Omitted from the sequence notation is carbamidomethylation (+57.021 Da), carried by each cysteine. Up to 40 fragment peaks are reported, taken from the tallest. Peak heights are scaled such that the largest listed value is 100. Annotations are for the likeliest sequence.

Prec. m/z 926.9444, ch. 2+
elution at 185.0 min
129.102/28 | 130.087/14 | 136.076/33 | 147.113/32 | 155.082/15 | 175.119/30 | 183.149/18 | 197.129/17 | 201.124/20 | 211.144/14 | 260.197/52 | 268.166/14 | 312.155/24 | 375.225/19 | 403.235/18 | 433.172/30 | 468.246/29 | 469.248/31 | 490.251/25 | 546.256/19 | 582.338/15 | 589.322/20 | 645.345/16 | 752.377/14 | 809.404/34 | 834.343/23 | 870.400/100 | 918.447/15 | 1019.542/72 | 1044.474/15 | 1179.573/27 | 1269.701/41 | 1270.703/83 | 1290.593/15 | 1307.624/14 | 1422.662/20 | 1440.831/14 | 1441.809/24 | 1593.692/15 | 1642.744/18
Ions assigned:
870.400 → y15^2
1019.542 → y9
260.197 → y2
809.404 → y7
136.076 → imm Y
147.113 → y1
129.102 → y1-H2O
1179.573 → y10
490.251 → y4
834.343 → b7
1422.662 → y12
589.322 → y5
375.225 → y3
183.149 → a2
1642.744 → y14
1593.692 → b14
1290.593 → y11-H2O
155.082 → int. PG
1044.474 → b9
211.144 → b2
130.087 → y1-NH3
268.166 → b3
752.377 → y6
ID: LPGYNECPLGYVN[Deamidated]DLK
ID confidence: very strong
Molecular formula: C83H125N19O27S | Theoretical neutral mass: 1851.8713 Da | Error: +1.6 ppm | Intensity explained: 59% | Bonds covered: 13 of 15 | Measured neutral mass: 1851.874 Da

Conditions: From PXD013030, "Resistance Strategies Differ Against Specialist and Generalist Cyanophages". The sample: organism: Synechococcus; treatment: cyanophage infection. The protease used was trypsin. Instrument: Q Exactive, HCD.